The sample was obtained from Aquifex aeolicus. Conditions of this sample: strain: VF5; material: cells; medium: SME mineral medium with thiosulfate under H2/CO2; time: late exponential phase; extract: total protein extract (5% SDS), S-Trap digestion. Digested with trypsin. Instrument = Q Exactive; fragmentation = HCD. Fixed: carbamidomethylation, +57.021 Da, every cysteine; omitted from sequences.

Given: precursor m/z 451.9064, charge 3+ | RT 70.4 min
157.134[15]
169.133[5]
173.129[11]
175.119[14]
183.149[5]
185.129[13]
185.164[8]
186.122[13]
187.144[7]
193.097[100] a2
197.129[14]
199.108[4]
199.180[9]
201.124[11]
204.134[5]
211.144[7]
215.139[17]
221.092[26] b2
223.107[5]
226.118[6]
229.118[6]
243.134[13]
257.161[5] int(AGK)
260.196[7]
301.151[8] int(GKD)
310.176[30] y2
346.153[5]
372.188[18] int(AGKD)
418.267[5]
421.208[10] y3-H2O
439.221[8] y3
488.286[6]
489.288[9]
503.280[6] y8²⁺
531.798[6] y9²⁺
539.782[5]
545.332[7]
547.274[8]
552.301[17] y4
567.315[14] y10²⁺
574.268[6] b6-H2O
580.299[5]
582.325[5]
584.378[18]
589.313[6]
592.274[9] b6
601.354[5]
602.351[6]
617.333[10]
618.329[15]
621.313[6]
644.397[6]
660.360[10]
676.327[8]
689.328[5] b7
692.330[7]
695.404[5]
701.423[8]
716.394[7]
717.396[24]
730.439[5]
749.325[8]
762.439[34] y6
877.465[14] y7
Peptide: GYAGKDPLIEYK
Chance of being right: 99%
Competing matches: none found
Modifications: none
Calculated monoisotopic mass: 1352.6976 Da
Precursor error: -0.2 ppm
Matched intensity: 44%
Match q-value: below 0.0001
Source protein: Protein translocase subunit SecA (secA, O67718)
Organism: Aquifex aeolicus
Measured neutral mass: 1352.697 Da
Order taken from the database: G1-Y2, Y11-K12